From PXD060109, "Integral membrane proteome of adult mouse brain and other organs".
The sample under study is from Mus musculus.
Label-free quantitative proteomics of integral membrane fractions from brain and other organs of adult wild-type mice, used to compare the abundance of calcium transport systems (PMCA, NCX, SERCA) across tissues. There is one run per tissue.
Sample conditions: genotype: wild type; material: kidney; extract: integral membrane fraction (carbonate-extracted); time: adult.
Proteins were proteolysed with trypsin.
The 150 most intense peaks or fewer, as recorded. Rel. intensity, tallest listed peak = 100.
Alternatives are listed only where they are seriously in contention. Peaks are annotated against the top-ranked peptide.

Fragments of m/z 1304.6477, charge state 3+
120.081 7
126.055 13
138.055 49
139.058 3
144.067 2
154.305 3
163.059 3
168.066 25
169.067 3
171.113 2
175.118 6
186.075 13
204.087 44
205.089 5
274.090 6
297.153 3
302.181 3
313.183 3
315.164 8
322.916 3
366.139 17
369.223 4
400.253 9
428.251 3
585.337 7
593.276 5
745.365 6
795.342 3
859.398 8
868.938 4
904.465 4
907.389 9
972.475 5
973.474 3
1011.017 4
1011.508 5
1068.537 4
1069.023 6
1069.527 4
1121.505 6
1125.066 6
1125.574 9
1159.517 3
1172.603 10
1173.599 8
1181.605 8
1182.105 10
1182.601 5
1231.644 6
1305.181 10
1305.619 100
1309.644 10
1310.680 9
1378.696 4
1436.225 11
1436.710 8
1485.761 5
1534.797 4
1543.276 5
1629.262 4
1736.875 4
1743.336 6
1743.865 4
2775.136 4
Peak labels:
mz,ion
175.118,y1+
585.337,y5+
745.365,y6+
859.398,y7+
972.475,y8+
1172.603,y10+
1309.644,y11+
1736.875,y15+
868.938,y15++
904.465,y16++
1011.017,y18++
1068.537,y19++
1125.066,y20++
1181.605,y21++
315.164,b4+
428.251,b5+
297.153,b4-H2O+
400.253,a5+
120.081,immonium F
973.474,y8+ isotope
1125.574,y20++ isotope
1173.599,y10+ isotope
1182.105,y21++ isotope
1182.601,y21++ 2nd isotope
Rank 1: TGVGINNGDDVDFFVLLDNVAAEQVHSLLNC(cam)PALER 90%
Mods: carbamidomethylation on C31; Monoisotopic mass: 3910.9160 Da; Intensity explained: 26%; Bond coverage: 15 of 35; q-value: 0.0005; From protein: Lysophosphatidic acid phosphatase type 6 (Acp6, Q8BP40); Protein positions: 229-264; Protein's organism: Mus musculus; Observed mass: 3910.921 Da